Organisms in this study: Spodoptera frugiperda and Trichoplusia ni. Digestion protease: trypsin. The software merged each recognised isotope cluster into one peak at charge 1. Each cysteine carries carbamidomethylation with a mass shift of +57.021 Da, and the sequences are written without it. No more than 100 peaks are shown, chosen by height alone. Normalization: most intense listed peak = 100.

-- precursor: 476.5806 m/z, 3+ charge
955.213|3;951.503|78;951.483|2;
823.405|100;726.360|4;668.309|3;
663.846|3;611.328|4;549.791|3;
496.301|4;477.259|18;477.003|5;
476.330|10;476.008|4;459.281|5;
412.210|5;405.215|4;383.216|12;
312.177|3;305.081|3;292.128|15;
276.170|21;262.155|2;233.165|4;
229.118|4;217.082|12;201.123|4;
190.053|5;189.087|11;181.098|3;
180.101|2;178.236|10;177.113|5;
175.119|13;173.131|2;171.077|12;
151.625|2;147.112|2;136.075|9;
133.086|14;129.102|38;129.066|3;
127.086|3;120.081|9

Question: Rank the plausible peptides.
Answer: TDIFKPDDLAHR (99%)

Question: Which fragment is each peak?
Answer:
* 120.081 = immonium F
* 175.119 = y1
* 189.087 = a2
* 201.123 = DI-CO internal
* 217.082 = b2
* 229.118 = DI internal
* 276.170 = FK internal
* 312.177 = y2
* 383.216 = y3
* 412.210 = y7++
* 496.301 = y4
* 549.791 = y9++
* 611.328 = y5
* 663.846 = y11++
* 726.360 = y6
* 823.405 = y7
* 951.503 = y8

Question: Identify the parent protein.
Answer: Uncharacterized protein LOC118274921 isoform X1 (LOC118274921, A0A9R0EWR2, Spodoptera frugiperda), residues 206 to 217; it is shared, with other genes numbering 3.

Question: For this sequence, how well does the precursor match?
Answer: The expected m/z is 476.5808, making the error -0.4 ppm.

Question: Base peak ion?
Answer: The peak at m/z 823.405 is the ion y7, which here means the last 7 residues (PDDLAHR), charge 1+.

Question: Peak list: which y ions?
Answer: y1, y2, y3, y4, y5, y6, y7, y8, y9 and y11.